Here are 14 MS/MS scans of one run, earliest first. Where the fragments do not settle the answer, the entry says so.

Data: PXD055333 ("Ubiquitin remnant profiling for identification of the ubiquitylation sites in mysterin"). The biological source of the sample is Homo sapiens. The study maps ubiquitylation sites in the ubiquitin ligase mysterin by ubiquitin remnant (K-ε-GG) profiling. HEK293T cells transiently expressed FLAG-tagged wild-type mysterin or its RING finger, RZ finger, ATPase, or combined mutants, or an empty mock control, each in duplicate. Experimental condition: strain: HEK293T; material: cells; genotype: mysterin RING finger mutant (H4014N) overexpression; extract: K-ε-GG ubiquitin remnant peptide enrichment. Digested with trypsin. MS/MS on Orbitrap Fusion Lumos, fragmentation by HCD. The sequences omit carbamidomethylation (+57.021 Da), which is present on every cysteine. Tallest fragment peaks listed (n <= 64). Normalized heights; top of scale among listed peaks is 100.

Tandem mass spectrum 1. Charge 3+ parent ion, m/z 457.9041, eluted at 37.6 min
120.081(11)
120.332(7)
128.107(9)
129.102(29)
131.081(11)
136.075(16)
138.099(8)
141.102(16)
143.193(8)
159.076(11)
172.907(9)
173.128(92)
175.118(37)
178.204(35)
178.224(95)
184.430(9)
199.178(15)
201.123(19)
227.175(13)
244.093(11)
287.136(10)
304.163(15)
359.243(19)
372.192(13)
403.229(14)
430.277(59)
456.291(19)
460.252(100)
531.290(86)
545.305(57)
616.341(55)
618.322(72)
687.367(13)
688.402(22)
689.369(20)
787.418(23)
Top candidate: QGK(gg)QEAADAALR (secure)
Modifications: a diglycine remnant of ubiquitin on K3; Backbone bonds with an ion: 5 of 11
Annotated peaks: y1 = 175.118, y3 = 359.243, y4 = 430.277, y5 = 545.305, y6 = 616.341

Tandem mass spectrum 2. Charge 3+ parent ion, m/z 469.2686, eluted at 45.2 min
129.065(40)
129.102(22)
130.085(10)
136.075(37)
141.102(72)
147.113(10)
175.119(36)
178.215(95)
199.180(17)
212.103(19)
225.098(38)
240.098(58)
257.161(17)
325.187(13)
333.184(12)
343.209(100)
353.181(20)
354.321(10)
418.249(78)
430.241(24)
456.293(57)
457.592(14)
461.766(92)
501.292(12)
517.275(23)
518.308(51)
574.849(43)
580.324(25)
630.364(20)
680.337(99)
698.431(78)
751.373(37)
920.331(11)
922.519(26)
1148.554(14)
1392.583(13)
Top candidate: EQLLSHK(gg)LPAR (secure)
Modifications: a diglycine remnant of ubiquitin on K7; Backbone bonds with an ion: 8 of 10
Annotated peaks: y1 = 175.119, internal SH = 225.098, b2-H2O = 240.098, y3 = 343.209, b3-H2O = 353.181, y6++ = 418.249, y4 = 456.293, y7++ = 461.766, y8++ = 518.308, y9++ = 574.849, internal LSHK(gg) = 580.324, y10-NH3++ = 630.364, y5 = 698.431, y7 = 922.519

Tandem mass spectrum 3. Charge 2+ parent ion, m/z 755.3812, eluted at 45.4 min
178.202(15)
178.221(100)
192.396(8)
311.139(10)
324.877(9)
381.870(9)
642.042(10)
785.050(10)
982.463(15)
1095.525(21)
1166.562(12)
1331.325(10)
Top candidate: TK(gg)ALIDYENSNK (probable)
Modifications: a diglycine remnant of ubiquitin on K2; Backbone bonds with an ion: 3 of 11
Annotated peaks: y8 = 982.463, y9 = 1095.525, y10 = 1166.562

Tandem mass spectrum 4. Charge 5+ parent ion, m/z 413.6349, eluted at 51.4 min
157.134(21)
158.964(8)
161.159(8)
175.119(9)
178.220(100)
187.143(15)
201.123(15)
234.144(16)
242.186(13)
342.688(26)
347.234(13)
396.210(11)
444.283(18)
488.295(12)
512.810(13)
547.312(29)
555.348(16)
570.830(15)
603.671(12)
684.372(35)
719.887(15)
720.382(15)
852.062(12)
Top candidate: AALKLEPSNK(gg)TIHAELSK (favoured) / AALK(gg)LEPSNKTIHAELSK (outside chance)
The doubt is over which residue is modified.
Annotated peaks, taking the likeliest candidate: y2 = 234.144, y6++ = 342.688, y3 = 347.234, y5 = 547.312, y9++ = 570.830, y15+++ = 603.671, y6 = 684.372, y12++ = 719.887

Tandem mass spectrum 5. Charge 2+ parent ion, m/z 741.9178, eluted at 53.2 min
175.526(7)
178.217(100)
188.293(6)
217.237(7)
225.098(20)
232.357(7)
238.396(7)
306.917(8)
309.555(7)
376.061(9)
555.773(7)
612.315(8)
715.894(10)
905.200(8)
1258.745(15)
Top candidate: SHGTEK(gg)ALTALLK (favoured) / SHGTEKALTALLK(gg) (outside chance)
The doubt is over which residue is modified.
Annotated peaks, taking the likeliest candidate: b2 = 225.098, b10++ = 555.773, b11++ = 612.315, y11 = 1258.745

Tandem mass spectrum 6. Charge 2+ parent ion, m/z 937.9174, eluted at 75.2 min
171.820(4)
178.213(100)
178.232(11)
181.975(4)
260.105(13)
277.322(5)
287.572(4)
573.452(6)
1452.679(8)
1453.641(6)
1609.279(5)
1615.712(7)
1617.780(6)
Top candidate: MQYSMEYFQFMK(gg)K (uncertain)
Annotated peaks: b2 = 260.105, y10 = 1452.679, y11 = 1615.712

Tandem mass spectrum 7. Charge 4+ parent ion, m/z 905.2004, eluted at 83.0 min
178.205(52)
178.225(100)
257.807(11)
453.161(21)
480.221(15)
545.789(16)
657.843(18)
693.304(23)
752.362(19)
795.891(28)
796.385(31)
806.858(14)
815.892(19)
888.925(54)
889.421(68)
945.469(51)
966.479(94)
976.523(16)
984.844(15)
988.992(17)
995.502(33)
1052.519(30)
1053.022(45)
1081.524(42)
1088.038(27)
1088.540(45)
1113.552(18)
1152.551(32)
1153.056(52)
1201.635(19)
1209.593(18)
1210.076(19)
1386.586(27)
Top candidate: LK(gg)EKATQCQLEADVLWSDVVSHPPEGPWQR (uncertain) / LKEK(gg)ATQCQLEADVLWSDVVSHPPEGPWQR (uncertain)
The doubt is over which residue is modified.
Annotated peaks, taking the likeliest candidate: b10++ = 657.843, y13++ = 752.362, y14++ = 795.891, y14++ 13C = 796.385, y15++ = 888.925, y15++ 13C = 889.421, y16++ = 945.469, y8 = 966.479, y18++ = 1052.519, y18++ 13C = 1053.022, y19++ = 1088.038, y19++ 13C = 1088.540, y20++ = 1152.551, y20++ 13C = 1153.056

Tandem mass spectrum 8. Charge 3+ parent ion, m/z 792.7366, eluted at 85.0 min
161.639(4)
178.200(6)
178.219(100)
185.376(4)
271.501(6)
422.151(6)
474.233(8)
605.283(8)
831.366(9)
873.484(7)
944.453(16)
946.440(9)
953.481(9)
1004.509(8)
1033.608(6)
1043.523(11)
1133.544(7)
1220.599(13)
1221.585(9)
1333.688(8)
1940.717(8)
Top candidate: MPGGYVPEIVISEMDIK(gg)QQK (probable)
Modifications: a diglycine remnant of ubiquitin on K17; Backbone bonds with an ion: 8 of 19
Annotated peaks: internal PGGYV = 474.233, b6 = 605.283, b8 = 831.366, y6 = 873.484, b9 = 944.453, y7 = 1004.509, b10 = 1043.523, y8 = 1133.544, y9 = 1220.599, y10 = 1333.688

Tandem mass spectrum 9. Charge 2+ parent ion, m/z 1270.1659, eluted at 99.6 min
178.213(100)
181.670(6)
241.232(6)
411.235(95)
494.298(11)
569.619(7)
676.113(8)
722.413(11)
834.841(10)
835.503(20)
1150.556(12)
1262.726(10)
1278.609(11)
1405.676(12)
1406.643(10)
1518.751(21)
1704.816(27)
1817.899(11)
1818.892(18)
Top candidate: APK(gg)PTLLWLQQFDTEYSFLK (probable)
Modifications: a diglycine remnant of ubiquitin on K3; Backbone bonds with an ion: 7 of 19
Annotated peaks: b3 = 411.235, y4 = 494.298, b6 = 722.413, b7 = 835.503, b10 = 1262.726, y11 = 1405.676, y12 = 1518.751, y13 = 1704.816, y14 = 1817.899, y14 13C = 1818.892

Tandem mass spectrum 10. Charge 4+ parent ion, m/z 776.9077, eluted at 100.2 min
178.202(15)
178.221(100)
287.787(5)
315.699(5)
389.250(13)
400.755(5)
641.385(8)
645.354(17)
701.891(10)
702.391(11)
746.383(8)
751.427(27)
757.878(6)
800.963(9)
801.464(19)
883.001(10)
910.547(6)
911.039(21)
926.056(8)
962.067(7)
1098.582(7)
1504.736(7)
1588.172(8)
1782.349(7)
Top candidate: YDPSIGIYGLDFYVVLGRPGFSIADK(gg)K (favoured) / YDPSIGIYGLDFYVVLGRPGFSIADKK(gg) (outside chance)
The doubt is over which residue is modified.
Annotated peaks, taking the likeliest candidate: y2 = 389.250, y11++ = 645.354, y12++ = 701.891, y12++ 13C = 702.391, b7 = 746.383, y13++ = 751.427, y14++ = 800.963, y19++ = 1098.582

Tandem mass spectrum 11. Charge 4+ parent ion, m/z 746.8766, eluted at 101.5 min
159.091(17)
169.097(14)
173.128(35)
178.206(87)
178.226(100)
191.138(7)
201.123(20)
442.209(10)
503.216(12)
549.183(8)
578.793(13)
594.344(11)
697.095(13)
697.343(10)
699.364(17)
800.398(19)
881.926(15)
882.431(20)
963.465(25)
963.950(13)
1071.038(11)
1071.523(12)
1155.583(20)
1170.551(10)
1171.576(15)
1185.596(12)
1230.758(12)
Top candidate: SIPAYLAETLYYAMK(gg)GAGTDDHTLIR (probable)
Modifications: a diglycine remnant of ubiquitin on K15; Backbone bonds with an ion: 7 of 25
Annotated peaks: a2 = 173.128, b2 = 201.123, y12++ = 699.364, y14++ = 800.398, y15++ = 881.926, y15++ 13C = 882.431, y16++ = 963.465, y11 = 1155.583, y20++ = 1170.551

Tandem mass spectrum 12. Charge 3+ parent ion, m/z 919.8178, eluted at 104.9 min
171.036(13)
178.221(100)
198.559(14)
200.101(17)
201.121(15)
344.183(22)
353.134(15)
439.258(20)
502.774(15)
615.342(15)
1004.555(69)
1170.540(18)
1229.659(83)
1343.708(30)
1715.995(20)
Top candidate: ETLISWLQAQMLNPQPEK(gg)TFIR (uncertain)
Annotated peaks: b3 = 344.183, b4-H2O = 439.258, y7++ = 502.774, y9++ = 615.342, y7 = 1004.555, y9 = 1229.659, y10 = 1343.708

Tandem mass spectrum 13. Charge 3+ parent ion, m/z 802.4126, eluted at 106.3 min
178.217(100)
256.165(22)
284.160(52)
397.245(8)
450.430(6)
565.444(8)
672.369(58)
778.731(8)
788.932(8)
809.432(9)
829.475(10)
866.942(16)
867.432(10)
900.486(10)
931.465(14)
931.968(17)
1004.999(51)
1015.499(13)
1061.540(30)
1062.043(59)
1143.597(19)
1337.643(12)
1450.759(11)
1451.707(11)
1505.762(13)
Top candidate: (ac)-AGILFEDIFDVKDIDPEGK(gg)K (probable)
Modifications: acetylation on the N-terminus and a diglycine remnant of ubiquitin on K19; Backbone bonds with an ion: 9 of 19
Annotated peaks: a3 = 256.165, b3 = 284.160, b4 = 397.245, y5 = 672.369, y13++ = 809.432, y14++ = 866.942, b15++ = 867.432, y7 = 900.486, y15++ = 931.465, y15++ 13C = 931.968, y16++ = 1004.999, y8 = 1015.499, y17++ = 1061.540, y17++ 13C = 1062.043, y9 = 1143.597, b13 = 1505.762

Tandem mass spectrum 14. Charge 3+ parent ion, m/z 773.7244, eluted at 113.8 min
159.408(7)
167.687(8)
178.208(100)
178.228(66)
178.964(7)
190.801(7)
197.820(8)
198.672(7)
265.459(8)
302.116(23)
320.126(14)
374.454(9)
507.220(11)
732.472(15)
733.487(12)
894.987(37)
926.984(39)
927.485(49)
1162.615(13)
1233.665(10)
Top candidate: TSMFPFFDIAHYLVSVM(ox)AVK (uncertain)
Annotated peaks: b3-H2O = 302.116, b3 = 320.126, internal PFFD = 507.220, y16-CH4SO++ = 894.987, y16++ = 926.984, y16++ 13C = 927.485, y10 = 1162.615, y11 = 1233.665